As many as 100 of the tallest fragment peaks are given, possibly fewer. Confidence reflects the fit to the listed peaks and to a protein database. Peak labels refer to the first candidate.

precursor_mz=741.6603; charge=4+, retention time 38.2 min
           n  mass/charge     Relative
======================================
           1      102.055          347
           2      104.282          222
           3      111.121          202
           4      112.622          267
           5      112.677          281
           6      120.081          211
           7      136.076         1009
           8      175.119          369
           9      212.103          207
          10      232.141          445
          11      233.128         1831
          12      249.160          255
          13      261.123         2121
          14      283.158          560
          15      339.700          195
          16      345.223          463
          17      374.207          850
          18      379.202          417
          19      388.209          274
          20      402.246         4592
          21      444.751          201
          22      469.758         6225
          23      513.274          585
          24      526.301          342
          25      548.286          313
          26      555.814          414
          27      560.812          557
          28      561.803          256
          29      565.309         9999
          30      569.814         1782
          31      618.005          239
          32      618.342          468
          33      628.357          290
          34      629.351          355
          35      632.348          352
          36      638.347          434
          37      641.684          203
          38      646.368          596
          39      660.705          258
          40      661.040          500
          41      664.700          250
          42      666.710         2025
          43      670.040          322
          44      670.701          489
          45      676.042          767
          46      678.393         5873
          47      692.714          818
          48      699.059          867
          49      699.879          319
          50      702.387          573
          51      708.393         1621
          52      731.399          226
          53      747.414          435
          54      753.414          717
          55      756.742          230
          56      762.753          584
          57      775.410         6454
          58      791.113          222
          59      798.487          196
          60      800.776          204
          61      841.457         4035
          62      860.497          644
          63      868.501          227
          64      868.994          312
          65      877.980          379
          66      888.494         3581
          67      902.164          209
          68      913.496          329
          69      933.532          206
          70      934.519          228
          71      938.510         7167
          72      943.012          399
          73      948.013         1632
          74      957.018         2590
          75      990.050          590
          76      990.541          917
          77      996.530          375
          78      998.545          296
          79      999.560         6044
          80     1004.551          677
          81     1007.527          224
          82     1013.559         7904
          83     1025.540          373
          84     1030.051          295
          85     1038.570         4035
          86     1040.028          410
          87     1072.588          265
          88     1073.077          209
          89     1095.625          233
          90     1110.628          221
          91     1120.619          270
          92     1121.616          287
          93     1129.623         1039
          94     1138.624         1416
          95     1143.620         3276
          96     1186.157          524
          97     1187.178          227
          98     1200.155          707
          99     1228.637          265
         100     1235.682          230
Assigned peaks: imm. E 102.055, imm. F 120.081, imm. Y 136.076, y1 175.119, PN internal 212.103, y2 232.141, PY-28 internal 233.128, PY internal 261.123, y5^2 283.158, y6^2 339.700, y3 345.223, LPY internal 374.207, b7-18^2 379.202, b7^2 388.209, y4 402.246, b8^2 444.751, y8^2 469.758, y9^2 526.301, y5-17 548.286, y10-18^2 560.812, y5 565.309, y10^2 569.814, b6-18 628.357, b17^3 638.347, b6 646.368, b18^3 676.042, y6 678.393, y18^3 692.714, b19^3 708.393, a7 747.414, b20^3 762.753, b7 775.410, y7 841.457, a8 860.497, y15^2 868.501, b15^2 877.980, b8 888.494, b16^2 913.496, y8 938.510, b17-18^2 948.013, b17^2 957.018, b18-18^2 1004.551, b18^2 1013.559, y18-17^2 1030.051, y18^2 1038.570, y10-18 1120.619, y10-18 13C 1121.616, y10 1138.624, b20^2 1143.620, b21^2 1200.155, b11 1228.637
Best candidate: ARLFGTEIPNEKRIEASLPYIYGIGR, 99%
Modified residues: none
Monoisotopic mass: 2962.6029 Da

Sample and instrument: Sample: Akkermansia muciniphila ATCC BAA-835. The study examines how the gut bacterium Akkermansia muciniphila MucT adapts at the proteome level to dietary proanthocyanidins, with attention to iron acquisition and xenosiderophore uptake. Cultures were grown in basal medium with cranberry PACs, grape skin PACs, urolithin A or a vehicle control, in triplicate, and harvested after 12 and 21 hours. Experimental condition: strain: MucT (ATCC BAA-835); material: cells; medium: basal medium; treatment: vehicle control; time: 21 h. The protease here was trypsin. Acquired on Orbitrap Exploris 480 with HCD.